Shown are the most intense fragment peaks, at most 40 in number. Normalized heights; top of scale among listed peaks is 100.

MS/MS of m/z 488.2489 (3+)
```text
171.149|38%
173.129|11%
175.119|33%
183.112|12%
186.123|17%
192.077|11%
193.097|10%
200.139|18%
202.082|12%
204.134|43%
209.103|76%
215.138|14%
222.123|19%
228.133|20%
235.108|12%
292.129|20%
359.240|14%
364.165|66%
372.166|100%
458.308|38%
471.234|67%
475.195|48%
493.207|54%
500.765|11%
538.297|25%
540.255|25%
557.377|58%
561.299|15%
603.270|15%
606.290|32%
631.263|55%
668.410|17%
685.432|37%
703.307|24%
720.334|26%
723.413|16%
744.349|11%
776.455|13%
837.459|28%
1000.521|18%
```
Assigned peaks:
ion	m/z
a2	173.129
y1	175.119
b2-H2O	183.112
y7++	500.765
y4	538.297
y5	723.413
y6	837.459
y7	1000.521
First choice: ISDFYNK[Carbamidomethyl]SYIR
Probability correct: 40%
Measured neutral mass: 1461.725 Da

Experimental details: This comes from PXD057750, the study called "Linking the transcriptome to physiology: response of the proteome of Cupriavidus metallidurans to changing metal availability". Sample organism: Cupriavidus metallidurans CH34. The sample: medium: Tris-buffered mineral salt medium with sodium gluconate. enzyme=trypsin. The spectra come from Orbitrap Exploris 480, and fragmentation was by HCD.